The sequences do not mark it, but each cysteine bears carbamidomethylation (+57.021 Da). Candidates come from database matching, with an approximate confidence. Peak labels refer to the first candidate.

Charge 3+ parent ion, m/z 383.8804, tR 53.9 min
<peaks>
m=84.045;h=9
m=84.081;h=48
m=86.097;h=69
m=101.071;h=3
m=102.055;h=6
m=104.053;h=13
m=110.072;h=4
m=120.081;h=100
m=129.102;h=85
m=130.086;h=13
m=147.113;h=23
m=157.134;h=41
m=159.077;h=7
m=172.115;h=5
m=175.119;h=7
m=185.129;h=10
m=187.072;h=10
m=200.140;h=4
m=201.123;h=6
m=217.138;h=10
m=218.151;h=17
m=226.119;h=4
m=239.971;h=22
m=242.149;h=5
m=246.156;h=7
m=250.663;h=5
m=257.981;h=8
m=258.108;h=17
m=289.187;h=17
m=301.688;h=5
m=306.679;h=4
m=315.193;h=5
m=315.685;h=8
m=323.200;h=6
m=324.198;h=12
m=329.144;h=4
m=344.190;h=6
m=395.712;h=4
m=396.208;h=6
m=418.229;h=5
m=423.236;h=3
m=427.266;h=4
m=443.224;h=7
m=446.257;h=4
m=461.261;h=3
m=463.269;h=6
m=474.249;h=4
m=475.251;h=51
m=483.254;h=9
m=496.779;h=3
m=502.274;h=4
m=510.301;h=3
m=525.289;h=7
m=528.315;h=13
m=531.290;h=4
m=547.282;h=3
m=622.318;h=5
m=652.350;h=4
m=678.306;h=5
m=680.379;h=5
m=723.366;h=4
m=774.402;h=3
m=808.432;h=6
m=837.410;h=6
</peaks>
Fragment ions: immonium E-H2O (84.045), immonium K-NH3 (84.081), immonium L/I (86.097), immonium E (102.055), immonium F (120.081), y1-H2O (129.102), y1-NH3 (130.086), y1 (147.113), a2 (157.134), int GE-CO (159.077), b2 (185.129), int GE (187.072), y2-H2O (200.140), y2-NH3 (201.123), y2 (218.151), int GEA (258.108), y3 (289.187), int GEAA (329.144), int KNT (344.190), y4 (418.229), b4 (427.266), y9-H2O 2+ (474.249), y5 (475.251), y9 2+ (483.254), b5-H2O (510.301), b5 (528.315), y10-NH3 2+ (531.290), y6 (622.318), y7 (723.366), y8 (837.410)
Suggested sequence: AIKNTFGEAAK (confidence 99%)
PTMs: none | Molecular formula: C51H84N14O16 | Calculated mass: 1148.6190 Da | Error: +0.3 ppm | Intensity explained: 74% | Bonds covered: 9 of 10 | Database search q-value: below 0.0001 | Neutral mass: 1148.619 Da | Order not shown by the fragments: A1-I2

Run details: Material from Staphylococcus aureus was analysed. Sample conditions: material: cytoplasmic proteins; method: label-free nanoLC-MS/MS. Peptides were produced with trypsin as the protease.